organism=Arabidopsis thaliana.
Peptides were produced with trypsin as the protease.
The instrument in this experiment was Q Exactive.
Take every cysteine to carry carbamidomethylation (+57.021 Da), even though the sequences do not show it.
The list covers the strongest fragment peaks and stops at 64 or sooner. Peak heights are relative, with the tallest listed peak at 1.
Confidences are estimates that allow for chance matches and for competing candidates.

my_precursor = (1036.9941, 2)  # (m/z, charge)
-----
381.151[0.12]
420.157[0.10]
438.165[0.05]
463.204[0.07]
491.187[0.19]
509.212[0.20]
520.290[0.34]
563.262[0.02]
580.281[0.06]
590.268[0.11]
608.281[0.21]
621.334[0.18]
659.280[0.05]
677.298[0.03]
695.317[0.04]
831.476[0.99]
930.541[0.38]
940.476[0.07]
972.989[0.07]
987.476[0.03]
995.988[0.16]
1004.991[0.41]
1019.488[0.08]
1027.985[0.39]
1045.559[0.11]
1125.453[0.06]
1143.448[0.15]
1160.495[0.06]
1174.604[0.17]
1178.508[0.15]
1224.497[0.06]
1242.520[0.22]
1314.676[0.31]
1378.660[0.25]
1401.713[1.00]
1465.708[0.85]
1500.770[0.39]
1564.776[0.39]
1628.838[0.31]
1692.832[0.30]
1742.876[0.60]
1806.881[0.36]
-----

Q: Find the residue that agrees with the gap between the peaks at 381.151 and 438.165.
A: The gap comes to 57.014. The residue that fits is glycine (G), residue mass 57.021.

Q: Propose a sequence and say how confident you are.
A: EHNGAVSGM[+15.9949]EDVPITPFTR
Chance of being right: 99%

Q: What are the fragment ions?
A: 520.290: y4, 621.334: y5 +T, 831.476: y7 +PI, 930.541: y8 +V, 1045.559: y9 +D, 1174.604: y10 +E, 1378.660: y12 +GM[+15.9949], 1465.708: y13 +S, 1564.776: y14 +V, 1692.832: y16 +GA, 1806.881: y17 +N, 381.151: b3 +EHN, 438.165: b4 +G, 509.212: b5 +A, 608.281: b6 +V, 695.317: b7 +S, 1143.448: b11, 1242.520: b12 +V, 1314.676: y12-CH4SO, 1401.713: y13-CH4SO, 1500.770: y14-CH4SO, 1628.838: y16-CH4SO, 1742.876: y17-CH4SO, 420.157: b4-H2O, 590.268: b6-H2O, 677.298: b7-H2O, 1178.508: b12-CH4SO, 1224.497: b12-H2O, 1004.991: p-CH4SO 2+, 1027.985: p-H2O 2+

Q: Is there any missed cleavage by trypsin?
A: None were missed.